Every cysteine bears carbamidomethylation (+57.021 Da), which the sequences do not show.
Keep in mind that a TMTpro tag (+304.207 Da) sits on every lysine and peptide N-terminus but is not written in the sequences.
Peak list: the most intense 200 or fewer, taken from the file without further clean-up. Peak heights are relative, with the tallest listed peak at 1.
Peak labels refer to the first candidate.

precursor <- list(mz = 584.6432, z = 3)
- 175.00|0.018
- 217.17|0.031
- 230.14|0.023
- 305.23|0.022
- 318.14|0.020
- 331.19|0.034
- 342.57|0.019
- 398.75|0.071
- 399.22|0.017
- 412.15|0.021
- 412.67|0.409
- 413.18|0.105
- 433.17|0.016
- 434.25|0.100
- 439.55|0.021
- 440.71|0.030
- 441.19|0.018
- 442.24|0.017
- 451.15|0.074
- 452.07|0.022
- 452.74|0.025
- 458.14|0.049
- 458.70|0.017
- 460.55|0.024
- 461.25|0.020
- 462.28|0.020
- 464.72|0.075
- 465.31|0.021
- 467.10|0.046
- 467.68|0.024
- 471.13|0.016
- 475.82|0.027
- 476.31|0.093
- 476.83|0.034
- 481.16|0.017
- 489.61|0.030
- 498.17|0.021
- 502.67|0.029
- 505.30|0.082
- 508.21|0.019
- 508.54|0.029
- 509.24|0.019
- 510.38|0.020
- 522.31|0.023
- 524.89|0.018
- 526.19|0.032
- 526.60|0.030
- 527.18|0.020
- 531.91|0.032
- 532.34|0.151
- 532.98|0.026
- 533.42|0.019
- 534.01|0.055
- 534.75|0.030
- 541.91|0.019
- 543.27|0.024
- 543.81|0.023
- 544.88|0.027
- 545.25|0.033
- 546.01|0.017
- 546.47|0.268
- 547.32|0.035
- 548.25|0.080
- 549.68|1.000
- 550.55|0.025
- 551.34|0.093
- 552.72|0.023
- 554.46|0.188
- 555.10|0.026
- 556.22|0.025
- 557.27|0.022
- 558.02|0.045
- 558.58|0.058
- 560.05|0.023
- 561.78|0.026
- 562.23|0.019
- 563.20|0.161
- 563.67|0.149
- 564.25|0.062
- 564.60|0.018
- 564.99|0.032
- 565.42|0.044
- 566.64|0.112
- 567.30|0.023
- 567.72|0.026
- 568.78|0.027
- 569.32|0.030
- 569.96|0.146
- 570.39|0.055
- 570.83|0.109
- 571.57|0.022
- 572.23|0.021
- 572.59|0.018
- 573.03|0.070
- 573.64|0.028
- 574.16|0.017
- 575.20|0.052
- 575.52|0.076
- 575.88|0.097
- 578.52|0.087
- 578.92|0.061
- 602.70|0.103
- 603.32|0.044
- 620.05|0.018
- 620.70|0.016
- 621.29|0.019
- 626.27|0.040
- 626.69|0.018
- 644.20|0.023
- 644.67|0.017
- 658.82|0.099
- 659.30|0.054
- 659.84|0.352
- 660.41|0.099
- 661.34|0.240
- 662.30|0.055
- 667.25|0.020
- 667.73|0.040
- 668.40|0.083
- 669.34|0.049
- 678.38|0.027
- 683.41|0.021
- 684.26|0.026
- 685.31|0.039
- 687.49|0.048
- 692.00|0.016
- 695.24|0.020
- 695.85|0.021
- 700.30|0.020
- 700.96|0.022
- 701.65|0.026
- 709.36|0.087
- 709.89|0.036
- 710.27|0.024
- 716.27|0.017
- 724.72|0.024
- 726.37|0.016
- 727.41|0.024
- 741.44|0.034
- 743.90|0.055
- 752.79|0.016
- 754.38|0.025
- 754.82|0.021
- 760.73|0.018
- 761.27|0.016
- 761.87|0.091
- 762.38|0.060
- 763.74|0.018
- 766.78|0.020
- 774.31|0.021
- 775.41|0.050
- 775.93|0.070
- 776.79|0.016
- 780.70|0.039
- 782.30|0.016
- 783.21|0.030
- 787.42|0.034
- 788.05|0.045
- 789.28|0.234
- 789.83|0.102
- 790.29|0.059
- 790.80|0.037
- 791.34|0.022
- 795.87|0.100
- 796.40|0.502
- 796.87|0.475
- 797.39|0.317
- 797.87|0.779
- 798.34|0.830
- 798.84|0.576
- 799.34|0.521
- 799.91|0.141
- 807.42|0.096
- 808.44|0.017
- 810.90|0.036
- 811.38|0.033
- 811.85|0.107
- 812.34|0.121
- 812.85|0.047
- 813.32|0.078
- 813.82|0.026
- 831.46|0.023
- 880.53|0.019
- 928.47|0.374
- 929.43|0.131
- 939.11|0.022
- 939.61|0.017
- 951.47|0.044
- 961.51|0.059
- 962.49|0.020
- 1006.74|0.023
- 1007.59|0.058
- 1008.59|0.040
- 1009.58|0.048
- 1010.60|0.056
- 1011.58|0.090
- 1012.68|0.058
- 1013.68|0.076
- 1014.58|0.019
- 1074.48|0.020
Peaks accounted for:
y5 661.34
y6 +L 774.31
y7 +G 831.46
y8 +P 928.47
y11++ +AYR 659.84
b1 +E 434.25
b2 +A 505.30
b3 +Y 668.40
b4++ +R 412.67
b7++ +PGL 546.47
b9++ +PQ 658.82
b10++ +T 709.36
b11++ +C 789.28
b4-NH3 807.42
y5 iso1 662.30
b4-NH3 iso1 808.44
y8 iso1 929.43
ID: EAYRPGLPQTCR
Estimated confidence: 99%
Other candidates: none in contention
Modified residues: only the fixed ones | Monoisotopic mass: 1750.9109 Da | Error: -1.8 ppm | Intensity explained: 18% | Cleavages seen: 10 of 11 | Organism: Streptomyces formicae

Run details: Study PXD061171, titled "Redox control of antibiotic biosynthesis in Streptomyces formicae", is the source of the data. Source species: Streptomyces formicae. The sample: material: whole-cell biomass; medium: SFM agar; time: 5 days growth. Peptides were produced with trypsin as the protease. Spectra were recorded on Orbitrap Eclipse using CID fragmentation. The fragment scans are low resolution (about ±0.5 m/z).